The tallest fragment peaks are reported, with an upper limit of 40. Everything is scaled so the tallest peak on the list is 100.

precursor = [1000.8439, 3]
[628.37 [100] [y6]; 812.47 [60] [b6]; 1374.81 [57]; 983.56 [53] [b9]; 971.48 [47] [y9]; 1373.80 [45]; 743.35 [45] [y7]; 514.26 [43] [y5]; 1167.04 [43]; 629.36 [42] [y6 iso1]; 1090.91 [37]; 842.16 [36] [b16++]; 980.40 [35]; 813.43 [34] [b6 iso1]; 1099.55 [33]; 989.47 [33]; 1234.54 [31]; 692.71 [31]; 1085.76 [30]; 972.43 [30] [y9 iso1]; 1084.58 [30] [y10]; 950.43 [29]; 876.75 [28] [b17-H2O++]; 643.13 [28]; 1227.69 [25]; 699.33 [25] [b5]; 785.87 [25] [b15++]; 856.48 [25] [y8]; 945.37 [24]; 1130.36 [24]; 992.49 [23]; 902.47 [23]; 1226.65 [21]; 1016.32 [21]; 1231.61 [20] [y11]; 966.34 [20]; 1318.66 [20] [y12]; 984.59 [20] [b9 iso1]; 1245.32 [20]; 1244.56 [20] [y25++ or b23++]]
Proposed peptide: [+229.1629]-GEPSVIGGGPGFVADLSFLDLDNPAGNR
Confidence: fairly confident
Elemental formula: C130[13C]4H207N34[15N]O43 | Error: -3.1 ppm | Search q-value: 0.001 | Stretches of unproven order: G1-V5, P10-D15, P24-R28

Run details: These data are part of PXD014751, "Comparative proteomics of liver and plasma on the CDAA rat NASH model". The sample was prepared from Rattus norvegicus. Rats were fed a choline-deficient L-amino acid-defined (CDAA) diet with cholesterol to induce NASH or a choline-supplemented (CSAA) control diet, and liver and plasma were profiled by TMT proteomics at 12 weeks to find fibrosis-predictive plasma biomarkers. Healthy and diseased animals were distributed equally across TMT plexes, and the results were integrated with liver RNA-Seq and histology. Sample details: strain: Han Wistar (RjHan:WI); time: 12 weeks on diet; diet: CDAA and CSAA animals mixed in one TMT plex. Digest: trypsin. Spectra were recorded on Orbitrap Fusion Lumos using CID fragmentation. Expect fragment mass errors of up to 0.5 m/z.